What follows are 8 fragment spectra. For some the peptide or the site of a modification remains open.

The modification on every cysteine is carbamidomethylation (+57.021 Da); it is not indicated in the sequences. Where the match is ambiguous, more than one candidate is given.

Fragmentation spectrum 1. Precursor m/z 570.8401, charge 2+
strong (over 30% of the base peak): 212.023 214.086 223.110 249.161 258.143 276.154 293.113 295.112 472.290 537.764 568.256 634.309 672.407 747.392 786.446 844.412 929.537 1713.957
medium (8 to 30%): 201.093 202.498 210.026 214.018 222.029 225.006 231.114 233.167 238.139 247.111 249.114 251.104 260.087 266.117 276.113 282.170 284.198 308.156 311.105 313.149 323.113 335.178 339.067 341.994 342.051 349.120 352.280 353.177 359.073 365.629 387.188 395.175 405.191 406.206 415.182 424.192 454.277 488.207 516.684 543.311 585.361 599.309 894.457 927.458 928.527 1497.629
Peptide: VLAANSLPISR - 0.90
Formula: C50H89N15O15 | Monoisotopic mass: 1139.6663 Da | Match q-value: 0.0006 | Source protein: ATPase expression protein 3 (AEP3, Q12089) | Neutral mass: 1139.666 Da
Ion assignments: {"y4": 472.29, "y6": 672.41, "y7": 786.45, "y9": 928.53, "b3": 284.20, "y4-H2O": 454.28}

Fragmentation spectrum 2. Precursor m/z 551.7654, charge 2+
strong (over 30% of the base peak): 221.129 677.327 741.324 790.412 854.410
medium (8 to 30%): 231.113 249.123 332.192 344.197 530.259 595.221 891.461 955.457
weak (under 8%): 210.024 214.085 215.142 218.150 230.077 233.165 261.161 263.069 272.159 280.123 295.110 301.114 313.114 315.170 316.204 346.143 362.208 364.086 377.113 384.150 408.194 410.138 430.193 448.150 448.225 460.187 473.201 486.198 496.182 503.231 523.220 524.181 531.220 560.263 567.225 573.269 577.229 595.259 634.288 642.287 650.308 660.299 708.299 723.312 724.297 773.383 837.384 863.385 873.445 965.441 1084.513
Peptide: DNAKFDGHAK - 0.85
Formula: C47H71N15O16 | Monoisotopic mass: 1101.5203 Da | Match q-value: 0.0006 | Source protein: Putative uncharacterized protein YBR051W (YBR051W, P38233) | Neutral mass: 1101.516 Da
Ion assignments: {"y2": 218.15, "y8": 873.45, "b2": 230.08, "b3": 301.11}

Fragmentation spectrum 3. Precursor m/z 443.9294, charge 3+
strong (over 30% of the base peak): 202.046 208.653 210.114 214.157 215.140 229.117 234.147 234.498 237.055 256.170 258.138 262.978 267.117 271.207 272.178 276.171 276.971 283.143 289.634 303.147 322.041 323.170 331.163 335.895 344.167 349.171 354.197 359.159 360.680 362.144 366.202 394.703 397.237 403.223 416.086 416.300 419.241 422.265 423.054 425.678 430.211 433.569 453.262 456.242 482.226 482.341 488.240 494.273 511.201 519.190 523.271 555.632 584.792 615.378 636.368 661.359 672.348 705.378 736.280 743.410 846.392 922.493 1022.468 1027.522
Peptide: LDLVLASSDIRK - 0.90
Formula: C58H104N16O19 | Monoisotopic mass: 1328.7664 Da | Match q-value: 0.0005 | Source protein: Protein MSS18 (MSS18, P08593) | Neutral mass: 1328.766 Da
Ion assignments: {"y3": 416.30, "y3²⁺": 208.65, "y6": 705.38, "b2": 229.12}

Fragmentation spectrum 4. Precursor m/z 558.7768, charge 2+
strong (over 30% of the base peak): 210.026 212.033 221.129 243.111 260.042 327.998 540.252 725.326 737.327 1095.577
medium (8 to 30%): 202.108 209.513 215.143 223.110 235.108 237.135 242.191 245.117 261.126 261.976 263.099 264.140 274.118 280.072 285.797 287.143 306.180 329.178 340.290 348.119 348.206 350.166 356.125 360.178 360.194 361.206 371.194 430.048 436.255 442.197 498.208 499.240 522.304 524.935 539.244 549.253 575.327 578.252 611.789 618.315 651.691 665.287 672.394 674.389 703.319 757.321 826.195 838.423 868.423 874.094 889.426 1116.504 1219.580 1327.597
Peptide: NLVSYFM[Oxidation]AR - 0.90
Formula: C50H77N13O14S | Monoisotopic mass: 1115.5434 Da | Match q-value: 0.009 | Source protein: Mitochondrial COX1 translation regulator PET309 (PET309, P32522) | Neutral mass: 1115.539 Da
Ion assignments: {"y4": 540.25, "y5": 703.32, "y7": 889.43}

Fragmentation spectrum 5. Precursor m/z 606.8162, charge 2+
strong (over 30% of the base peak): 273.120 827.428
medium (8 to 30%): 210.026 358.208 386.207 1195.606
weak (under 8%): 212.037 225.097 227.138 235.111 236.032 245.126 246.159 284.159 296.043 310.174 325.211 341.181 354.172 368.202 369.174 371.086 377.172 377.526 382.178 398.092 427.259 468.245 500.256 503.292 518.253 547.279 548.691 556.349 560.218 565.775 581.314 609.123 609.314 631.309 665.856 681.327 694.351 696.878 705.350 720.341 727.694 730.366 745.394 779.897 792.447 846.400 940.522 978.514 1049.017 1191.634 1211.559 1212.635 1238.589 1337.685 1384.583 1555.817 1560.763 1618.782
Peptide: TGNLPVYSAYK - 0.99
Formula: C56H85N13O17 | Monoisotopic mass: 1211.6186 Da | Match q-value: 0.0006 | Source protein: Large ribosomal subunit protein mL49 (IMG2, P25642) | Neutral mass: 1211.618 Da
Ion assignments: {"y2": 310.17, "y4": 468.25, "y5": 631.31, "y6": 730.37, "y7": 827.43, "y8": 940.52, "b3": 273.12, "b4": 386.21, "b7": 745.39, "y10-H2O²⁺": 547.28, "b4-NH3": 369.17, "a3": 245.13, "a4": 358.21, "int. PVYSAY": 681.33}

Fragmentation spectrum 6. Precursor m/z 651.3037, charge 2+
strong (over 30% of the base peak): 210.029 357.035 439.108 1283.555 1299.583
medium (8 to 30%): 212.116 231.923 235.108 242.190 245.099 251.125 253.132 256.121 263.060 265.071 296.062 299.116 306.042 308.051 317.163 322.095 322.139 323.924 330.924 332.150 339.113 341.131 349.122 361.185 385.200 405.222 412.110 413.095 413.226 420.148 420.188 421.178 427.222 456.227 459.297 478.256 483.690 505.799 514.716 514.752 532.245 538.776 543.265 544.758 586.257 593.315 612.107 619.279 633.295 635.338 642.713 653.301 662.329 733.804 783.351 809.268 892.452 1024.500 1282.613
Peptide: FSM[Oxidation]SSLQGCIR - 0.60
Neutral mass: 1300.593 Da
Ion assignments: {"y5²⁺": 317.16, "b2": 235.11}

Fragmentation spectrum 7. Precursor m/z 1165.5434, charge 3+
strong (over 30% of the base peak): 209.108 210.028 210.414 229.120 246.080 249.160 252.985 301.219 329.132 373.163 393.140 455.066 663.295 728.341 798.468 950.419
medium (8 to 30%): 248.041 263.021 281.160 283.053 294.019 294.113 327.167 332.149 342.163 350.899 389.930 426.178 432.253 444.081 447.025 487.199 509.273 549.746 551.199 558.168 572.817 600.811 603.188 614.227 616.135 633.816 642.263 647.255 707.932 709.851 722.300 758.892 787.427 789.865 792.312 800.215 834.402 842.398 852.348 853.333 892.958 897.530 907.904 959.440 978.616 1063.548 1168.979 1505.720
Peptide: AHNMGPNEVFVEEEYIDEDDTYVSLNPIVR - 0.60
Neutral mass: 3493.608 Da
Ion assignments: {"y7": 798.47, "y8": 897.53, "b7": 722.30, "b8²⁺": 426.18, "b9": 950.42, "b12²⁺": 663.30, "y10-NH3²⁺": 572.82}

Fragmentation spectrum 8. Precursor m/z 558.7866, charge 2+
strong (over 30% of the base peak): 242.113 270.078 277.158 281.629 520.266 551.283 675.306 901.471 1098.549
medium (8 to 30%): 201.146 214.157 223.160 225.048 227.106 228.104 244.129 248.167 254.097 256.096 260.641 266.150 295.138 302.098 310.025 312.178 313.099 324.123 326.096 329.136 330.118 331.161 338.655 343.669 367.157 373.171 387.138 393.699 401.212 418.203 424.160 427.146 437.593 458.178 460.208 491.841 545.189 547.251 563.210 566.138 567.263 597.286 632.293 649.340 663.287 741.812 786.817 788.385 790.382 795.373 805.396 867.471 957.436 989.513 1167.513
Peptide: QSLLQENER - 0.90
Formula: C45H77N15O18 | Monoisotopic mass: 1115.5571 Da | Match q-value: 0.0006 | Source protein: Monopolar spindle protein 2 (MPS2, P53159) | Neutral mass: 1115.559 Da
Ion assignments: {"y3": 418.20, "y4": 547.25, "y5": 675.31, "y6": 788.39, "y7": 901.47}

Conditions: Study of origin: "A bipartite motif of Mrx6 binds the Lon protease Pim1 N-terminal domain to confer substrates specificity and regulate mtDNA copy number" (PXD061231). The sample material stems from Saccharomyces cerevisiae. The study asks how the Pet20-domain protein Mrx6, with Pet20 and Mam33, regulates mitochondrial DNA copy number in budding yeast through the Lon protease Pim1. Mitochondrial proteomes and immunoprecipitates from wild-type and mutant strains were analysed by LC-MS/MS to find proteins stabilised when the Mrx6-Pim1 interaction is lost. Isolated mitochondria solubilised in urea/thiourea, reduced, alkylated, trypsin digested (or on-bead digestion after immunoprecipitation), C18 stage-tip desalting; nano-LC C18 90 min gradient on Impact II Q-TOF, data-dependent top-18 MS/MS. Enzymatic digestion was performed using trypsin. Acquired on impact II. Fragments with a clear isotope pattern were recalculated as singly charged ions.